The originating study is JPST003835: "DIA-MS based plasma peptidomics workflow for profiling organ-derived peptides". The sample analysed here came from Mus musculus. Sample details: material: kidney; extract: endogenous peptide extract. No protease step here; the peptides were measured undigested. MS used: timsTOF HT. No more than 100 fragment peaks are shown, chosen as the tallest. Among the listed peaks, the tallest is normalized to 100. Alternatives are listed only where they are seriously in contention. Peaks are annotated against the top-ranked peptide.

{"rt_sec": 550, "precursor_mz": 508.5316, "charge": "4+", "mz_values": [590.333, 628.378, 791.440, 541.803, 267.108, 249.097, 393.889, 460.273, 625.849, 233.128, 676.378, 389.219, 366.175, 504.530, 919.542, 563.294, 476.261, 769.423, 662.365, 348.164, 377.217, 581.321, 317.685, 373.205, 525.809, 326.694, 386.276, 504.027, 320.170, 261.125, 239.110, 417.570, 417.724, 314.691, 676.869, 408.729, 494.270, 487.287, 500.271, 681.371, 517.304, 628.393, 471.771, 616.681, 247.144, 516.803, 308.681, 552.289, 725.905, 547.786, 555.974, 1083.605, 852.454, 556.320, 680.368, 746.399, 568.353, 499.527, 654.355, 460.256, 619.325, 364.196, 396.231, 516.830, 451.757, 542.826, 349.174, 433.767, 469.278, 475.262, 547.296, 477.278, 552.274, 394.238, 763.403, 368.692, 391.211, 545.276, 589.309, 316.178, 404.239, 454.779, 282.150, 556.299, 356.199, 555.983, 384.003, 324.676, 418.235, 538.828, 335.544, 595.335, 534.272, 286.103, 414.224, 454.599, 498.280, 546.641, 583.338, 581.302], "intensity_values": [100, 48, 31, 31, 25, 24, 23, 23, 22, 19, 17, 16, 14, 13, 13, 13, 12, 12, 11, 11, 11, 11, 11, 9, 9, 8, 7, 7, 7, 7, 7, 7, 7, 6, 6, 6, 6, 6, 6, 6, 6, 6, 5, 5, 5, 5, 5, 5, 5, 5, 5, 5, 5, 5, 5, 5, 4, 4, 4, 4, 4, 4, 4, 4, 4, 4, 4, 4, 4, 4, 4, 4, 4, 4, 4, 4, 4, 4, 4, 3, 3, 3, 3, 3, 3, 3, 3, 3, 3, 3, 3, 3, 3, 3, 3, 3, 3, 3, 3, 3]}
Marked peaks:
233.128  internal-PY-CO
239.110  a2
249.097  b2-H2O
261.125  internal-PY
267.108  b2
282.150  b5-H2O++
314.691  y5++
348.164  b3-H2O
366.175  b3
389.219  internal-PYK
391.211  b7++
393.889  y9+++
396.231  y6++
414.224  b11+++
417.570  y10+++
417.724  b8-H2O++
451.757  y7-NH3++
460.256  internal-APYK
460.273  y7++
475.262  b9++
476.261  b4-H2O
494.270  b4
504.027  precursor-H2O++++
541.803  y8++
547.786  b10-H2O++
555.983  y14+++
556.320  y14+++ isotope
563.294  b5-H2O
581.302  b5
581.321  y9-H2O++
590.333  y9++
625.849  y10++
628.378  y5
662.365  b6-H2O
676.378  y11++
680.368  b6
725.905  y12++
763.403  b7-H2O
769.423  y13++
791.440  y6
852.454  b8
919.542  y7
First choice: EHVKSVTAPYKYPRKVE, 99%
Calculated mass: 2030.0949 Da
Share of listed intensity explained: 67%
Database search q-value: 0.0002
Protein match: Acyl-coenzyme A synthetase ACSM2, mitochondrial (Acsm2, Q8K0L3)
Protein's organism: Mus musculus
Precursor neutral mass: 2030.097 Da